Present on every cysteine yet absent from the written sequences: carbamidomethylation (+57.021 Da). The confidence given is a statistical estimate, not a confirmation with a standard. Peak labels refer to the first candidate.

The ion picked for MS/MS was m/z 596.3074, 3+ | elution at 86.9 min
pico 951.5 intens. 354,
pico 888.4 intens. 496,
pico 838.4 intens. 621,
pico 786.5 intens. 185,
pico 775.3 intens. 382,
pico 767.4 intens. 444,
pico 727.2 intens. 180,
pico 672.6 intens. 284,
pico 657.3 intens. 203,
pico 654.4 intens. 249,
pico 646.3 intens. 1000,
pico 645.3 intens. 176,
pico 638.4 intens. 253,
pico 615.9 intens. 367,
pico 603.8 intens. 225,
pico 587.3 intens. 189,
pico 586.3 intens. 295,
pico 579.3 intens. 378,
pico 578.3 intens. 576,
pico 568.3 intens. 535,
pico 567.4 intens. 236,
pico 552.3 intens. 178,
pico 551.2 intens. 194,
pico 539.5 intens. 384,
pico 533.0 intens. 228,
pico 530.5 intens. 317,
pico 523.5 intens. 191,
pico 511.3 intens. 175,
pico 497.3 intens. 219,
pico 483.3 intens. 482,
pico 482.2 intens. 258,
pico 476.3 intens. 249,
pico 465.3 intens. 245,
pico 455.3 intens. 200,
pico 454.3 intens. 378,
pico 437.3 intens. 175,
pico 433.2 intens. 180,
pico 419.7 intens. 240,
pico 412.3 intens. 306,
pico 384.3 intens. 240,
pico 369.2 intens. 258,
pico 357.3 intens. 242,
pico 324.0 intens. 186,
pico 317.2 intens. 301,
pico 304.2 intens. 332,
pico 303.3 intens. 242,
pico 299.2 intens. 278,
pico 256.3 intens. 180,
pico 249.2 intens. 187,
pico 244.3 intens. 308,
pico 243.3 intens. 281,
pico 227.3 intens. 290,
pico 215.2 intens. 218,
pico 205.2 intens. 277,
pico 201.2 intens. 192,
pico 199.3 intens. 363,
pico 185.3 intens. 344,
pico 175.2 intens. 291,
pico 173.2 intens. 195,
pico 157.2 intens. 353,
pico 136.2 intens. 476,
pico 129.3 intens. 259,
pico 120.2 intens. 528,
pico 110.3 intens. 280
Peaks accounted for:
- y1, 175.2
- y4, 454.3
- y5, 567.4
- y6, 638.4
- y7, 767.4
- y7(2+), 384.3
- y8, 838.4
- y9, 951.5
- y9(2+), 476.3
- y10(2+), 533.0
- y11(2+), 568.3
- y12(2+), 603.8
- y13(2+), 654.4
- y1-H2O, 157.2
- y3-H2O or b4-H2O, 299.2
- y3 or b4, 317.2
- immonium H, 110.3
- immonium Y, 136.2
Candidate: GGSDYTAALLAEALHAAR, 99%
Mods: none
Formula: C77H123N23O26
Theoretical neutral mass: 1785.9010 Da
Mass error: -0.3 ppm
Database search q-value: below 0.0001
Precursor neutral mass: 1785.900 Da
Order not shown by the fragments: G1-Y5, H15-A17

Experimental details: The biological material was derived from Salmonella phage SPN3US. Protein digestion was performed with trypsin. Acquisition was done on Orbitrap Fusion Lumos. Low-resolution MS/MS; allow 0.5 m/z on fragment masses.